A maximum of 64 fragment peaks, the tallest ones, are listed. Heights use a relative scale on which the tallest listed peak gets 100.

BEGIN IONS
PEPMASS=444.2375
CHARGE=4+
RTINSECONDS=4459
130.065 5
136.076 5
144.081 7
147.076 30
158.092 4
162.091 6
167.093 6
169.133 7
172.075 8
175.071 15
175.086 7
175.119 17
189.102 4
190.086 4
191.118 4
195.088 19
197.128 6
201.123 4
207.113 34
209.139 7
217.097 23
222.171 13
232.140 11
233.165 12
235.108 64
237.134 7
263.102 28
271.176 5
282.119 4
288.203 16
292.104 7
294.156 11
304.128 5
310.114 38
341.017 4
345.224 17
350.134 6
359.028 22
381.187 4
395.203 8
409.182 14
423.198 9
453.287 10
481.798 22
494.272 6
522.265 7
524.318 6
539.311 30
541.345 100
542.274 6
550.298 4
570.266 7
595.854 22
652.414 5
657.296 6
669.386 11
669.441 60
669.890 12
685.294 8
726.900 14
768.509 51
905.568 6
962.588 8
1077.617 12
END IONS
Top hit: SSFDFIDGHVKPVIGR
How sure: almost certain
Monoisotopic mass: 1772.9210 Da; Precursor mass error: -0.0 ppm; Explained intensity: 80%; Backbone bonds with an ion: 13 of 15; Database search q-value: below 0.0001; Protein: Granule-bound starch synthase 1, chloroplastic/amyloplastic (KK1_002097, A0A151SMA7); Residues: 293-308; Organism: Cajanus cajan
Fragment assignments:
175.119  y_1
232.140  y_2
345.224  y_3
541.345  y_5
271.176  y_5++
669.441  y_6
768.509  y_7
905.568  y_8
453.287  y_8++
962.588  y_9
481.798  y_9++
1077.617  y_10
539.311  y_10++
595.854  y_11++
669.386  y_12++
726.900  y_13++
175.071  b_2
158.092  y_1-NH3
524.318  y_5-NH3
652.414  y_6-NH3
304.128  b_3-H2O
147.076  a_2
167.093  GH-CO internal
169.133  PV-CO internal
195.088  GH internal
197.128  PV internal
207.113  SF-CO internal
209.139  HV-CO internal
217.097  SF-H2O internal
235.108  SF internal
237.134  HV internal
263.102  FD internal
294.156  GHV internal
310.114  DGH internal
350.134  SFD internal
409.182  DGHV internal
423.198  IDGH internal
669.890  y_12++ M+1

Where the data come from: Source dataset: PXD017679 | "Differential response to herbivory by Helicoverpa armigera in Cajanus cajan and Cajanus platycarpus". Sample origin: Cajanus cajan. Sample details: material: leaf. The peptides come from proteins digested with trypsin. The experiment used Q Exactive HF as its mass spectrometer.